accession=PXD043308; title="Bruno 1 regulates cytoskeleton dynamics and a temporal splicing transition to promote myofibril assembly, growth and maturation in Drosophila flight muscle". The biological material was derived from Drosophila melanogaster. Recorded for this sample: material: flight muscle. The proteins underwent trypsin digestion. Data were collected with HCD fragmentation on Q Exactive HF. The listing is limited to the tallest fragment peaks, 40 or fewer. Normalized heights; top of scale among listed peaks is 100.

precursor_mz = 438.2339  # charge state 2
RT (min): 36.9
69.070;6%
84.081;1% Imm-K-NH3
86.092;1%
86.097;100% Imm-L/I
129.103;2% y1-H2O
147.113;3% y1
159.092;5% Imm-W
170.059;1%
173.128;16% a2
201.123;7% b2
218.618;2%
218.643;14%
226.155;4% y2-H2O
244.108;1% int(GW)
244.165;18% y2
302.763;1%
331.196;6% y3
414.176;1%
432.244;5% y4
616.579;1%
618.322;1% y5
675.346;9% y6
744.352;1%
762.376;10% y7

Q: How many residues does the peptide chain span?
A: Its length is 8 residues.

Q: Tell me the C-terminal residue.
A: Lysine, K.

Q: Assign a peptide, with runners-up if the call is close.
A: ISGWTSPK
Confidence: 99%

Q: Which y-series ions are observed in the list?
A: y1, y2, y3, y4, y5, y6 and y7.

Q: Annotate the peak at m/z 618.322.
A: The ion y5 gives the peak at m/z 618.322; it corresponds to the last 5 residues (WTSPK), charge 1+.

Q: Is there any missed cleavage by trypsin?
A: Zero missed sites.